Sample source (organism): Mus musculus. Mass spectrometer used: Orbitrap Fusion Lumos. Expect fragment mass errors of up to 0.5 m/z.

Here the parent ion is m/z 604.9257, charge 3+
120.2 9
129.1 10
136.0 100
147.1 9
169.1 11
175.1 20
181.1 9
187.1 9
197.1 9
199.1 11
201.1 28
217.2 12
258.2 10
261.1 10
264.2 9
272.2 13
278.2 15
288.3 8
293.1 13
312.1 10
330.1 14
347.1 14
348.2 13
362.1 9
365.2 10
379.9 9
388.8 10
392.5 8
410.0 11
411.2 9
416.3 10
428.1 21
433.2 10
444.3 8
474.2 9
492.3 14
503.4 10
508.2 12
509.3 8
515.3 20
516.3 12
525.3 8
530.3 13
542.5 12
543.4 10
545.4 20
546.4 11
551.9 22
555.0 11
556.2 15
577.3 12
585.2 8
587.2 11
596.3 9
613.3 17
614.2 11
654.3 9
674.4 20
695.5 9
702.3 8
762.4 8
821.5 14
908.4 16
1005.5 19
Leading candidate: T(+79.97)PPS(+79.97)PAPPSFEEQLR (0.99)
Explained intensity: 27% | From protein: Ankyrin repeat domain-containing protein 13D (Ankrd13d, Q6PD24) | Residues: 556-570 | Organism: Mus musculus | Observed mass: 1811.755 Da | Order taken from the database: T1-P5
Peak assignments:
120.2 9 immonium F
129.1 10 unknown
136.0 100 unknown
147.1 9 unknown
169.1 11 unknown
175.1 20 y1
181.1 9 b2-H3PO4
187.1 9 unknown
197.1 9 unknown
199.1 11 unknown
201.1 28 unknown
217.2 12 unknown
258.2 10 unknown
261.1 10 b2-H2O
264.2 9 unknown
272.2 13 unknown
278.2 15 b3-H3PO4
288.3 8 y2
293.1 13 unknown
312.1 10 unknown
330.1 14 unknown
347.1 14 unknown
348.2 13 unknown
362.1 9 unknown
365.2 10 unknown
379.9 9 unknown
388.8 10 unknown
392.5 8 unknown
410.0 11 unknown
411.2 9 unknown
416.3 10 y3
428.1 21 unknown
433.2 10 unknown
444.3 8 unknown
474.2 9 unknown
492.3 14 unknown
503.4 10 y8^2
508.2 12 unknown
509.3 8 unknown
515.3 20 unknown
516.3 12 unknown
525.3 8 unknown
530.3 13 unknown
542.5 12 unknown
543.4 10 unknown
545.4 20 y4
546.4 11 unknown
551.9 22 y9^2
555.0 11 unknown
556.2 15 unknown
577.3 12 unknown
585.2 8 unknown
587.2 11 y10^2
596.3 9 unknown
613.3 17 b6-H3PO4
614.2 11 unknown
654.3 9 unknown
674.4 20 y5
695.5 9 unknown
702.3 8 unknown
762.4 8 unknown
821.5 14 y6
908.4 16 y7
1005.5 19 y8